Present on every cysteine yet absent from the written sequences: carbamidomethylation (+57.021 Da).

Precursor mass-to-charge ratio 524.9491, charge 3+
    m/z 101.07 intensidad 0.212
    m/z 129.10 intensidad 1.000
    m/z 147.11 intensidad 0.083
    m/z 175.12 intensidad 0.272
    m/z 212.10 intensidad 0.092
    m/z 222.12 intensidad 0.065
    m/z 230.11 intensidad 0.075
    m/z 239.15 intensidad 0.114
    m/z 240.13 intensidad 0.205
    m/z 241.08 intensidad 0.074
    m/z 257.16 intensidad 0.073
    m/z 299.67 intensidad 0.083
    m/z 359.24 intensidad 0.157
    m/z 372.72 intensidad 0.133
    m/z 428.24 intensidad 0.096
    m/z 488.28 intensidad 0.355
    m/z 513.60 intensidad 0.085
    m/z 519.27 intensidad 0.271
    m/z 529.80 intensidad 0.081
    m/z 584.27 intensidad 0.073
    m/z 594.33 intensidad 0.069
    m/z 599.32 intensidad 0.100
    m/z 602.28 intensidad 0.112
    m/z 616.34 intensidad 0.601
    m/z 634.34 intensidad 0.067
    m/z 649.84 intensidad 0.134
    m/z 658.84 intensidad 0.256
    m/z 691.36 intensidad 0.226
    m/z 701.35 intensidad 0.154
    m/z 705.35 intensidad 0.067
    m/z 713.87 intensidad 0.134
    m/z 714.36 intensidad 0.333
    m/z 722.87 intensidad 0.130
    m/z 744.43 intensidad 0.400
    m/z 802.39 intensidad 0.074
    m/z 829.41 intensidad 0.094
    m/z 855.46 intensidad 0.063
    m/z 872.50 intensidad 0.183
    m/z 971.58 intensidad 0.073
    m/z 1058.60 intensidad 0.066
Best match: KQEESVQKQEAIR
Posterior probability: 99%
Mods: none; Molecular formula: C65H113N21O24; Backbone bonds with an ion: 11 of 12; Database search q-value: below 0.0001; Species: Mus musculus
Assigned peaks:
- immonium Q, 101.07
- y1, 175.12
- b2-H2O, 239.15
- b2-NH3, 240.13
- b2, 257.16
- y5-H2O 2+, 299.67
- y3, 359.24
- y6 2+, 372.72
- y7-NH3 2+, 428.24
- y4, 488.28
- prec-NH3 3+, 519.27
- y9 2+, 529.80
- b5-H2O, 584.27
- y10 2+, 594.33
- y5-NH3, 599.32
- b5, 602.28
- y5, 616.34
- y11-H2O 2+, 649.84
- y11 2+, 658.84
- b12-NH3 2+, 691.36
- b6, 701.35
- y12-H2O 2+, 713.87
- y12-NH3 2+, 714.36
- y12 2+, 722.87
- y6, 744.43
- b7, 829.41
- y7-NH3, 855.46
- y7, 872.50
- y9, 1058.60

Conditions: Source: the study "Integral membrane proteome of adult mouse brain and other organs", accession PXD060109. Sample species: Mus musculus. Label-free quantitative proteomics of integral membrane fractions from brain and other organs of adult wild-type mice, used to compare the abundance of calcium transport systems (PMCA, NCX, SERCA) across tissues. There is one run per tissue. Sample conditions: genotype: wild type; material: bladder; extract: integral membrane fraction (carbonate-extracted); time: adult. The protease used was trypsin.